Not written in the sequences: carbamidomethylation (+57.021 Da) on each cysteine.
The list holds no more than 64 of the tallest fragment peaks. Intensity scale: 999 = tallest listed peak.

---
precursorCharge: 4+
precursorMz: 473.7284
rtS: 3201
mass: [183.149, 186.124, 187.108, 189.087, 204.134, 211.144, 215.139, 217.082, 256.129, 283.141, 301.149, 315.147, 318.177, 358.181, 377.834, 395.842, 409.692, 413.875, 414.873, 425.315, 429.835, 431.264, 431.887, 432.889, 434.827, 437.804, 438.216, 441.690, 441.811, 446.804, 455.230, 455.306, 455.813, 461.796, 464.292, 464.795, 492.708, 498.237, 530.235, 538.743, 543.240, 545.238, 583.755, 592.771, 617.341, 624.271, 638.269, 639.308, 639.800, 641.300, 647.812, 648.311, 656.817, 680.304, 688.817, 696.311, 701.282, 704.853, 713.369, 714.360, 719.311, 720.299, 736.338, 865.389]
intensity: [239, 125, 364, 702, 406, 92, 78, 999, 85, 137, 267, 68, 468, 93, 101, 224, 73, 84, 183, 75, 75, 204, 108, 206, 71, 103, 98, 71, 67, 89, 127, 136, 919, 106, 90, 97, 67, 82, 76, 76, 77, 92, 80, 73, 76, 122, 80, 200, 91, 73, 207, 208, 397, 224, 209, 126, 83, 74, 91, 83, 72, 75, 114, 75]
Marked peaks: {"186.124": "y2-H2O", "187.108": "b2", "204.134": "y2", "256.129": "b3-H2O", "301.149": "y3-NH3", "318.177": "y3", "431.264": "y4", "583.755": "y9^2+", "617.341": "y5", "638.269": "b11^2+", "680.304": "y11-NH3^2+", "688.817": "y11^2+", "736.338": "y12-H2O^2+"}
Best hit: SVSELPIMHQDWLNGK with a potassium ion in place of a proton (+37.956 Da) (unlocalised)
How sure: 0.40
Next best: another sequence or form, 0.60
Neutral mass: 1890.884 Da

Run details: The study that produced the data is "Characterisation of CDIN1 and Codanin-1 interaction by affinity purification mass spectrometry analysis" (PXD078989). The sample is from Homo sapiens. Recorded for this sample: strain: HUDEP-2. Digestion: trypsin. MS/MS on Q Exactive, fragmentation by HCD.